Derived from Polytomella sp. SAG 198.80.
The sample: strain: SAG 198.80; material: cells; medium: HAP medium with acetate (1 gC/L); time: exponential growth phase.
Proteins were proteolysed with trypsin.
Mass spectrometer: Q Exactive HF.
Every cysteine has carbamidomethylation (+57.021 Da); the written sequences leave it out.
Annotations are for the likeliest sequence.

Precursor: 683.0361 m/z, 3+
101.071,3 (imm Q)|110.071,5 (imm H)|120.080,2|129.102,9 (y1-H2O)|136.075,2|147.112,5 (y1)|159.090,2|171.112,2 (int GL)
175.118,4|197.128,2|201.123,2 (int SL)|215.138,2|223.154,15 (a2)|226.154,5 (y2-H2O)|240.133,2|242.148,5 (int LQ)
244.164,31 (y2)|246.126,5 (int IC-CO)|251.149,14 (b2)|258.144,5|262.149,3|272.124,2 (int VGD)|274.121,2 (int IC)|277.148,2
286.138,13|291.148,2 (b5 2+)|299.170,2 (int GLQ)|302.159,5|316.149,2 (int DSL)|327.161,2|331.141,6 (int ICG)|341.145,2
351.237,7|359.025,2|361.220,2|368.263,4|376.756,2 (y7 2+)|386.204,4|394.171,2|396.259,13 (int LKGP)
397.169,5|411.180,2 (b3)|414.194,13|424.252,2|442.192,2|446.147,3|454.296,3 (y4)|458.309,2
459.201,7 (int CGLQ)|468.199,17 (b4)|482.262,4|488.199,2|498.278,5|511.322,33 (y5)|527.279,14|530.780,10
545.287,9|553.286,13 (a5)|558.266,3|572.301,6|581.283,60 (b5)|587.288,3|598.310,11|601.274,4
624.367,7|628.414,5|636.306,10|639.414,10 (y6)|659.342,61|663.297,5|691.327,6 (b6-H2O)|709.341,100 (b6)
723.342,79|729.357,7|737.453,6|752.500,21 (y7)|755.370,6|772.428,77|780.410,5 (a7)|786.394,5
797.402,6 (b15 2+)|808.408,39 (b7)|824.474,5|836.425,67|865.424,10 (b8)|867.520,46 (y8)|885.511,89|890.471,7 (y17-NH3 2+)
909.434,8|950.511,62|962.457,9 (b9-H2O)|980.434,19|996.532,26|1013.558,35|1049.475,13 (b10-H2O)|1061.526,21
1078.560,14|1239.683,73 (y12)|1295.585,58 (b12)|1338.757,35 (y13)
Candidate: HICGLQVGDSLDLKGPIPK
P(correct): 99%
Not ruled out: none in contention
Chemical formula: C90H151N25O27S | Monoisotopic mass: 2046.0932 Da | Cleavages seen: 14 of 18 | Protein: NADH-cytochrome b5 reductase (PPAR00522_LOCUS2090, A0A7S0ULK4) | Position in protein: 124-142 | Residues the ladder does not order: H1-I2, D9-L11, P16-I17